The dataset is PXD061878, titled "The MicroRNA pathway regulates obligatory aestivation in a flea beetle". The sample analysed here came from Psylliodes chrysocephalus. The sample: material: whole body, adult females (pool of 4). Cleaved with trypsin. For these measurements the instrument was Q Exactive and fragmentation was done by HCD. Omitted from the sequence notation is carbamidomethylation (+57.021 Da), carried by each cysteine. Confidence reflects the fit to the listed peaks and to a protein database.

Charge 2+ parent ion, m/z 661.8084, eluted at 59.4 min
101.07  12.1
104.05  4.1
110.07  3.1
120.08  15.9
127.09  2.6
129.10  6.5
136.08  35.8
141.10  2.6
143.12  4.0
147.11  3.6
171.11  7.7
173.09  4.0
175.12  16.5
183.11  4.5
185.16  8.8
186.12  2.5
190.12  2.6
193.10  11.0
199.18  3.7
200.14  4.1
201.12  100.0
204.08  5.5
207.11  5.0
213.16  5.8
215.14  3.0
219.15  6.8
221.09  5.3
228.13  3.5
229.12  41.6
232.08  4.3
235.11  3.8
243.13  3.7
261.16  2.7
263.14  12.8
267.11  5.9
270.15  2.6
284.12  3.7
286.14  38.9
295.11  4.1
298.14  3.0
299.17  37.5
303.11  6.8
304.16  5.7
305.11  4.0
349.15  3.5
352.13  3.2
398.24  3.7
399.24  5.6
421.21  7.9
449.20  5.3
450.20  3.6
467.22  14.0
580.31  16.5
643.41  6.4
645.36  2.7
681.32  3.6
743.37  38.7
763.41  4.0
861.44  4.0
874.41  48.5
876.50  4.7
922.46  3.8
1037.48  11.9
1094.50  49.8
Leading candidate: DLGYMYLYER [99%]
Formula: C61H87N13O18S | Calculated mass: 1321.6013 Da | Precursor mass error: +0.7 ppm | Matched intensity: 67% | Bonds covered: 8 of 9 | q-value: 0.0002 | Species: Psylliodes chrysocephalus | Neutral mass: 1321.602 Da | Order not fixed by the main ion series: D1-L2
Peaks accounted for:
201.12 → a2
1094.50 → y8
874.41 → y6
229.12 → b2
286.14 → b3
743.37 → y5
136.08 → imm(Y)
580.31 → y4
175.12 → y1
467.22 → y3
1037.48 → y7
193.10 → internal-GY-CO
421.21 → a4
171.11 → internal-LG
267.11 → internal-YM-CO
304.16 → y2
449.20 → b4
221.09 → internal-GY
104.05 → imm(M)
295.11 → internal-YM
143.12 → internal-LG-CO
450.20 → y3-NH3
352.13 → internal-GYM